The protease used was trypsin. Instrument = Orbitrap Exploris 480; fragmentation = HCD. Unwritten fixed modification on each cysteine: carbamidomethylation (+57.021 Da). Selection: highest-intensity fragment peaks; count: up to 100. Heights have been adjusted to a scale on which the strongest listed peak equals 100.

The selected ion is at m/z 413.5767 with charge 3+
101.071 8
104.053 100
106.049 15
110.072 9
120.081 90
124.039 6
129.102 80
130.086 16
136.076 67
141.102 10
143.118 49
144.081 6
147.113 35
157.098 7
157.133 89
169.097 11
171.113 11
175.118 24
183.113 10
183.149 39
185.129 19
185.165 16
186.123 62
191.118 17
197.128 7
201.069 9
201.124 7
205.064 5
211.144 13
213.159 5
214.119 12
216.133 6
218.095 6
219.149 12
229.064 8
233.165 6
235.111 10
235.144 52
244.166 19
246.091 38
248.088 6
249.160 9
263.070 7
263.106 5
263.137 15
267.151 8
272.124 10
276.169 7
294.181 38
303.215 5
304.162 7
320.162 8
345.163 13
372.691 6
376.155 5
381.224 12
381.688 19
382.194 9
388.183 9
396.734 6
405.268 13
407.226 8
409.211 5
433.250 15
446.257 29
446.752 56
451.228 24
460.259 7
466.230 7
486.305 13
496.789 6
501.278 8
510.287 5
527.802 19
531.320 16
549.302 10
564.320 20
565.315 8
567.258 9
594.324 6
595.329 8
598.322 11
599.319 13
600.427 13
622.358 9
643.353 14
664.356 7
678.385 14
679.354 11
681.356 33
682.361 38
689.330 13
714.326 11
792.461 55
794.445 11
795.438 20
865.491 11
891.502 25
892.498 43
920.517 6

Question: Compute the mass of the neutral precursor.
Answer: Taking the proton mass 1.00728 off the m/z and then multiplying by 3 gives 1237.708 Da.

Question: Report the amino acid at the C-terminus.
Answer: That is lysine (K).

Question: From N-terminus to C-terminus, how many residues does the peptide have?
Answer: Residues: 11.

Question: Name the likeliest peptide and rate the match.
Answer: AIYVGISKYPK
Assignment confidence: fairly high, 90%
Alternative assignments: ALYVGISKYPK - very low, 10%
The I/L forms fit the peaks equally well.

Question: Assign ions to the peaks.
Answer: 129.102 is y1-H2O | 130.086 is y1-NH3 | 136.076 is immonium Y | 147.113 is y1 | 157.133 is a2 | 185.129 is b2 | 244.166 is y2 | 396.734 is y7(2+) | 407.226 is y3 | 527.802 is y9(2+) | 622.358 is y5 | 792.461 is y7
Probable co-eluting peptide: MNVPISGKDFK [z=3] - 246.091 is b2 | 294.181 is y2 | 409.211 is y3 | 594.324 is y5 | 681.356 is y6 | 794.445 is y7